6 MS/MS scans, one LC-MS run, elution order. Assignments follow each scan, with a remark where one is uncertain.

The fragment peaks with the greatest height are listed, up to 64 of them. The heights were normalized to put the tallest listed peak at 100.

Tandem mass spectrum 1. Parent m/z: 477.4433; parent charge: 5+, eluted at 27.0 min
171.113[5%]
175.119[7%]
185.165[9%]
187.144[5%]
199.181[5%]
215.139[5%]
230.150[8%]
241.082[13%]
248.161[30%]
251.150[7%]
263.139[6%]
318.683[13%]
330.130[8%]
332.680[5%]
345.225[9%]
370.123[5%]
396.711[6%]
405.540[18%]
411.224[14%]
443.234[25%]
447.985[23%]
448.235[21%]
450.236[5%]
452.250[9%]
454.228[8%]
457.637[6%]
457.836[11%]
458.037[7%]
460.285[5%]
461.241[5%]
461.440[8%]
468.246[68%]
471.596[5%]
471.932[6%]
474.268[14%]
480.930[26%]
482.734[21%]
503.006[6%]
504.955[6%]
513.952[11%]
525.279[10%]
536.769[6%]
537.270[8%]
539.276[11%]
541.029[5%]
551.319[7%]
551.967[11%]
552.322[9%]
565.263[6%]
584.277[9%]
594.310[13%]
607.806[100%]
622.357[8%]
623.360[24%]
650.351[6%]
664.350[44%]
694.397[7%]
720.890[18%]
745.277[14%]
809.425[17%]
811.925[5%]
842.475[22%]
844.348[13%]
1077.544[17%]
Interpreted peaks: 248.161 [y2], 411.224 [y3], 468.246 [y4], 844.348 [y7], 664.350 [b6], 332.680 [b6^2], 396.711 [b7^2], 454.228 [b8^2], 482.734 [b9^2], 1077.544 [b10], 539.276 [b10^2], 607.806 [b11^2], 405.540 [b11^3], 443.234 [b12^3], 720.890 [b13^2], 480.930 [b13^3], 513.952 [b14^3], 551.967 [b15^3], 230.150 [y2-18], 450.236 [y4-18], 565.263 [y5-18], 171.113 [int. GI], 251.150 [int. IH]
Call: AADRIHQDGIHILVNM(+15.99)N(+0.98)GYTK - 0.75; alternatively AADRIHQDGIHILVN(+0.98)M(+15.99)NGYTK - 0.15

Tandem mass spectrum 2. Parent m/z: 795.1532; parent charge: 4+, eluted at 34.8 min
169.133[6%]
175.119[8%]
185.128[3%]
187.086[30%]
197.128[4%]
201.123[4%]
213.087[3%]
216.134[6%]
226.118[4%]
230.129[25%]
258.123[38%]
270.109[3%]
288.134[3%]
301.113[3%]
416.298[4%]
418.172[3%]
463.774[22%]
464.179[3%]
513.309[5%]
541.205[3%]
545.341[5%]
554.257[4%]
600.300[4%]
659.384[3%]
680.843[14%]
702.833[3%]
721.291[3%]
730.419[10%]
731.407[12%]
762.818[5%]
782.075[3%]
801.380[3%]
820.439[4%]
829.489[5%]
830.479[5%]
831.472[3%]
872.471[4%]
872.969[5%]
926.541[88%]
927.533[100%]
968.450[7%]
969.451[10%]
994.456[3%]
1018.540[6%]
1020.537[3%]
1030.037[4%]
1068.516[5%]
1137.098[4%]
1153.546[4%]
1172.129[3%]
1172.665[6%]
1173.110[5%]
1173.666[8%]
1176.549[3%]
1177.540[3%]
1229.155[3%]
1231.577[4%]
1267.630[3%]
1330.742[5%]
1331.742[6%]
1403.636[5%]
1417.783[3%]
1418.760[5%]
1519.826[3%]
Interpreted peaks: 175.119 [y1], 416.298 [y3], 545.341 [y4], 659.384 [y5], 730.419 [y6], 829.489 [y7], 926.541 [y8], 463.774 [y8^2], 513.309 [y9^2], 1172.665 [y10], 1330.742 [y12], 1417.783 [y13], 872.969 [y16^2], 1137.098 [y21^2], 782.075 [y22^3], 1229.155 [y23^2], 258.123 [b2], 721.291 [b6], 541.205 [b5-17], 600.300 [b11-18^2], 994.456 [b19-18^2], 230.129 [a2], 169.133 [int. VP-28], 185.128 [int. LA], 197.128 [int. VP], 213.087 [int. PD], 216.134 [int. SK], 301.113 [int. EGN], 464.179 [int. EGNY], 1173.666 [y10+i], 1331.742 [y12+i]
Call: AWEGNYLASKPDTPQ(+0.98)TSGTFVPVANELKR - 0.65

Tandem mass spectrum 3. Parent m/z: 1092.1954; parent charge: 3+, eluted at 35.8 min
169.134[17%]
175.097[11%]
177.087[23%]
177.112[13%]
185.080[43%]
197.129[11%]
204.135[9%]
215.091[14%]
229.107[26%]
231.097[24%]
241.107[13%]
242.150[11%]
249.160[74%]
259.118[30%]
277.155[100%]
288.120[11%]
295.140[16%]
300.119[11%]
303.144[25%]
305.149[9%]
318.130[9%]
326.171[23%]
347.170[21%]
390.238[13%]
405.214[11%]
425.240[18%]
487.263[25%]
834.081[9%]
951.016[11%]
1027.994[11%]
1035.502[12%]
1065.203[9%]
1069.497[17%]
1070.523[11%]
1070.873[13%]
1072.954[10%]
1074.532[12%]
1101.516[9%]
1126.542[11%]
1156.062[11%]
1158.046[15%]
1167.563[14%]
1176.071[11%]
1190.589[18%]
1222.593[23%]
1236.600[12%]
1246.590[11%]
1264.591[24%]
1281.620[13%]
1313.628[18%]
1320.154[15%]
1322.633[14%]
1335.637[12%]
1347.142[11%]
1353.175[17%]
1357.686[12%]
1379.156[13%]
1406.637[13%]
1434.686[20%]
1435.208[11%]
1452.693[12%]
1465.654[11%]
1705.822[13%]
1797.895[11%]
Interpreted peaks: 177.087 [y2], 277.155 [b2], 390.238 [b3], 1101.516 [b8], 1264.591 [b9], 1335.637 [b10], 1406.637 [b11], 1705.822 [b14], 1027.994 [b17^2], 1158.046 [b19^2], 1320.154 [b22^2], 288.120 [y3-18], 1246.590 [b9-18], 249.160 [a2], 1236.600 [a9], 300.119 [int. TES-18], 318.130 [int. TES], 326.171 [int. PVE], 405.214 [int. YLQ], 425.240 [int. PVEV]
Call: LYLQMWEHYAAGNKPDHM(+15.99)IKPVEVTESA at M+1 - 0.80; alternatively LYLQMWEHYAAGN(+0.98)KPDHM(+15.99)IKPVEVTESA - 0.05

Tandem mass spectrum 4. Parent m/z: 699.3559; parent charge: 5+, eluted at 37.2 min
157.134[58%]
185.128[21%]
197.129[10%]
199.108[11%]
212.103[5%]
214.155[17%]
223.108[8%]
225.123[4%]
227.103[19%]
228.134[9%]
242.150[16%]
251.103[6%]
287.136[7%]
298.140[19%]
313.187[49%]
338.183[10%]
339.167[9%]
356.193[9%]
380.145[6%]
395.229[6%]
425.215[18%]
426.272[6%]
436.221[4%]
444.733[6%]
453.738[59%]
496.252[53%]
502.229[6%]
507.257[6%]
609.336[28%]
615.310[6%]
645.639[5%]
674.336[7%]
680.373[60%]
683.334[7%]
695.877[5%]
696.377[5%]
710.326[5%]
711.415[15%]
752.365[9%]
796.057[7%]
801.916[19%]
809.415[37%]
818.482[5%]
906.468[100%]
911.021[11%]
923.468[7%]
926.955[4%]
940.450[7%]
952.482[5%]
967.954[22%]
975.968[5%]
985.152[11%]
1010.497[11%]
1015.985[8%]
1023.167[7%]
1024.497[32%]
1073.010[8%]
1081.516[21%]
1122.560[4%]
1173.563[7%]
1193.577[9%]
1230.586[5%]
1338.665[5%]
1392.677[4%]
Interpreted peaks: 338.183 [y2], 425.215 [y3], 496.252 [y4], 609.336 [y5], 680.373 [y6], 809.415 [y7], 906.468 [y8], 453.738 [y8^2], 1392.677 [y13], 1122.560 [y21^2], 985.152 [y28^3], 1023.167 [y29^3], 185.128 [b2], 313.187 [b3], 426.272 [b4], 444.733 [y8-18^2], 157.134 [a2], 199.108 [int. PE-28], 212.103 [int. NP], 214.155 [int. IQ-28], 223.108 [int. SY-28], 227.103 [int. PE], 228.134 [int. IN], 242.150 [int. IQ], 251.103 [int. SY], 298.140 [int. PEA], 356.193 [int. QIN], 502.229 [int. PAFAD]
Call: AIQINPAFADAHSN(+0.98)LASIHKDSGNIPEAIASYR - 0.65; alternatively AIQIN(+0.98)PAFADAHSNLASIHKDSGNIPEAIASYR - 0.10

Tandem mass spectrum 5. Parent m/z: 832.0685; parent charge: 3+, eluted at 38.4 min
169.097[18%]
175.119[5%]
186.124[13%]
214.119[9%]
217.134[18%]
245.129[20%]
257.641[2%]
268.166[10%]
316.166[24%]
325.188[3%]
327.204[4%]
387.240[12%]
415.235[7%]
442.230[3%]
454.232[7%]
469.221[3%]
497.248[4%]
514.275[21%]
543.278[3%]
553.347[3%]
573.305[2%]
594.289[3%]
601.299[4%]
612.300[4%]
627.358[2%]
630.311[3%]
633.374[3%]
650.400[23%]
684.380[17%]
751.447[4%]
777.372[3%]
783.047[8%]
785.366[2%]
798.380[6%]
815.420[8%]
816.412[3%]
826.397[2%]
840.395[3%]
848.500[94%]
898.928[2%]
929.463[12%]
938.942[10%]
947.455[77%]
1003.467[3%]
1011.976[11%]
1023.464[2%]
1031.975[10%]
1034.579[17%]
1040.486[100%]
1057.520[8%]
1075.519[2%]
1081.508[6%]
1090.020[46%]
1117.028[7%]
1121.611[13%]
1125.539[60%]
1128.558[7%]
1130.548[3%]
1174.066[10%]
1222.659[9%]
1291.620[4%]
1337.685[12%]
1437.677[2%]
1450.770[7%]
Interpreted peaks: none made
Call: not identified

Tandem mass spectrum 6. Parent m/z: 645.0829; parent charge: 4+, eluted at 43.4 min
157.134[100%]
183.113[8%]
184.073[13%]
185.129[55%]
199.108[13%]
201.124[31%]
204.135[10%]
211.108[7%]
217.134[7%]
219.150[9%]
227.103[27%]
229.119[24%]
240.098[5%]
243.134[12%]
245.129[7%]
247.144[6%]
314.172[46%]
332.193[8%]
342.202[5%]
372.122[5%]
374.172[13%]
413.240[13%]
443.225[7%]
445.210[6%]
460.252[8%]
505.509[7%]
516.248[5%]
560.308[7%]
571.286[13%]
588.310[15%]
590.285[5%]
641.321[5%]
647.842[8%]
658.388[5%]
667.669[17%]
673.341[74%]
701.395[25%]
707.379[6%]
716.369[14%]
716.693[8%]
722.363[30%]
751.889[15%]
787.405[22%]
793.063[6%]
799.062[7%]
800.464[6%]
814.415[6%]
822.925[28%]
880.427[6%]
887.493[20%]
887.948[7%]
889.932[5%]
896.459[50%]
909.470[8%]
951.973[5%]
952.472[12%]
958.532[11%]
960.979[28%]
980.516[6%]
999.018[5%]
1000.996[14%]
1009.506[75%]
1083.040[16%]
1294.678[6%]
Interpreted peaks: none made
Call: no confident match

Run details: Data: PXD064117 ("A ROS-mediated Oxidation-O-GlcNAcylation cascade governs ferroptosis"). The sample was taken from Homo sapiens. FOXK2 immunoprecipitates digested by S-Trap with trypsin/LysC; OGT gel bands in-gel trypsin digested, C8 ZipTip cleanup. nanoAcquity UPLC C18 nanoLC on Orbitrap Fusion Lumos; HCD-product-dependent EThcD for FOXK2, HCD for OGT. Proteolysis: trypsin. Spectra were acquired by HCD fragmentation; the instrument was Orbitrap Fusion Lumos.